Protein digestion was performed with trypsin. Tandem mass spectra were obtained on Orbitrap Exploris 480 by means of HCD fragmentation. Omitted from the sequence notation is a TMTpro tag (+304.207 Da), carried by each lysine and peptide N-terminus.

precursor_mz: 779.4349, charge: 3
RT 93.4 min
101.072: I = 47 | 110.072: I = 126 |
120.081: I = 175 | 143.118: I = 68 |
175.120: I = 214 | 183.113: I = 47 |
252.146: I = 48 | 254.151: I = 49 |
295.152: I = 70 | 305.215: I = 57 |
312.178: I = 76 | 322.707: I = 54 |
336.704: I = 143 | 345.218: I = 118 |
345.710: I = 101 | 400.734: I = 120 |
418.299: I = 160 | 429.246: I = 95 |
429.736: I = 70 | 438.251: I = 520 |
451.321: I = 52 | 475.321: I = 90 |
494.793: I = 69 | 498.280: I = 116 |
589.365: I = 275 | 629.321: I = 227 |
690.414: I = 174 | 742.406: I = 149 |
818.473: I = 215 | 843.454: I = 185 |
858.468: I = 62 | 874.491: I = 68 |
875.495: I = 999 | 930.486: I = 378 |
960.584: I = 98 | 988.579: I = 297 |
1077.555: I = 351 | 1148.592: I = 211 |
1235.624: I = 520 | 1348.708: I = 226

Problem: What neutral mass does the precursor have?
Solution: 2335.283 Da, i.e. (m/z − 1.00728) × 3.

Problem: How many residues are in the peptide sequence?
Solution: Residue count: 19.

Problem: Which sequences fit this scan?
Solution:
#1 LGNTQGIISAFSTIMSVHR: 0.99

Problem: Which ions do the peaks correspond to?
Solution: 875.50: b6 | 1235.62: y11 | 930.49: y8 | 1077.56: y9 | 988.58: b7 | 589.37: b3 | 629.32: y5 | 1348.71: y12 | 818.47: b5 | 175.12: y1 | 1148.59: y10 | 843.45: y7 | 120.08: immonium F | 690.41: b4 | 418.30: b1 | 742.41: y6 | 110.07: immonium H | 498.28: y4 | 960.58: a7 | 475.32: b2 | 312.18: y2 | 295.15: y2-NH3 | 858.47: b6-NH3 | 305.22: cleaved tag | 101.07: immonium Q

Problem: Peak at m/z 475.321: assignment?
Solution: m/z 475.321 is due to b2, that is, the first 2 residues (LG), charge 1+.

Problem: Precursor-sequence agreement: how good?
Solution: The theoretical m/z is 779.4287, which gives an error of +7.9 ppm.